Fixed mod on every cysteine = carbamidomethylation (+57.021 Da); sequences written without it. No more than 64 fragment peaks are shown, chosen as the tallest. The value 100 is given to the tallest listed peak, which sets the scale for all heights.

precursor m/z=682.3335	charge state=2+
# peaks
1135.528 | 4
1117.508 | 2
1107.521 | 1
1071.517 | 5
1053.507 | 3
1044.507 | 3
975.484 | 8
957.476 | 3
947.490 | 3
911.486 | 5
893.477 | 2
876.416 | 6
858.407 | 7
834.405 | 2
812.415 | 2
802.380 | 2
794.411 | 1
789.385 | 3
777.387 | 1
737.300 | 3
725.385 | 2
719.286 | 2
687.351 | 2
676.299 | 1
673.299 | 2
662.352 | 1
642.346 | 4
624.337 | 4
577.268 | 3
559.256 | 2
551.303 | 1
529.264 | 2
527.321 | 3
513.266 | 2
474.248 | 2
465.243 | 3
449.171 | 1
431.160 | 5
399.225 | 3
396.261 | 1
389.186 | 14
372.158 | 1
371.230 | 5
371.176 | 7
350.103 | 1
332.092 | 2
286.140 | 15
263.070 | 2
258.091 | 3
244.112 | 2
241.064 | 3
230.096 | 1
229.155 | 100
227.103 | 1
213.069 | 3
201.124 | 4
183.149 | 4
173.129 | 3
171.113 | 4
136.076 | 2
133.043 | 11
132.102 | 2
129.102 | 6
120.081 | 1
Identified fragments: y1 at 132.102, Imm-C(cam) at 133.043, b2 at 171.113, y2 at 229.155, int CP-CO at 230.096, int CP at 258.091, int DM[Oxidation] at 263.070, b3 at 286.140, int DM[Oxidation]S-H2O at 332.092, int DM[Oxidation]S at 350.103, y3-H2O at 371.176, a4 at 371.230, y3 at 389.186, b4 at 399.225, int DM[Oxidation]SV at 449.171, b5 at 527.321, b10-H2O^2 at 559.256, b6-H2O at 624.337, b6 at 642.346, b7-CH4SO at 725.385, b7 at 789.385, b8-CH4SO at 812.415, b8-H2O at 858.407, b8 at 876.416, b9-CH4SO at 911.486, a9 at 947.490, b9-H2O at 957.476, b9 at 975.484, b10-CH4SO at 1071.517, b10-H2O at 1117.508
Assignment: LGDLKDM[Oxidation]SVCPL [confident]
Modifications: oxidation on M7; Bond coverage: 10 of 11; Source protein: Alcohol dehydrogenase 1 (adh-1, Q17334); Position in protein: 54-65; Protein's organism: Caenorhabditis elegans; Neutral mass: 1362.652 Da; Residues the ladder does not order: L1-G2

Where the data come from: Taxonomy: Caenorhabditis elegans. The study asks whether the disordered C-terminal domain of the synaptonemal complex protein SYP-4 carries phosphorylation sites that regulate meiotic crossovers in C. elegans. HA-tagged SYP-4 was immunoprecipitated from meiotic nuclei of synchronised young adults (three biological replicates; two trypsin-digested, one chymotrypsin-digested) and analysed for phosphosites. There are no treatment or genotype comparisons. The sample: strain: syp-4::ha(ie29); gfp::cosa-1(meIs8); genotype: HA-tagged SYP-4, GFP-tagged COSA-1; material: meiotic nuclei from germline; time: young adult (48 hours after L1); medium: peptone-enriched nematode growth medium with E. coli OP50; treatment: bait: anti-HA antibody (SYP-4::HA); extract: anti-HA immunoprecipitation, in-gel digestion. The proteins underwent chymotrypsin digestion.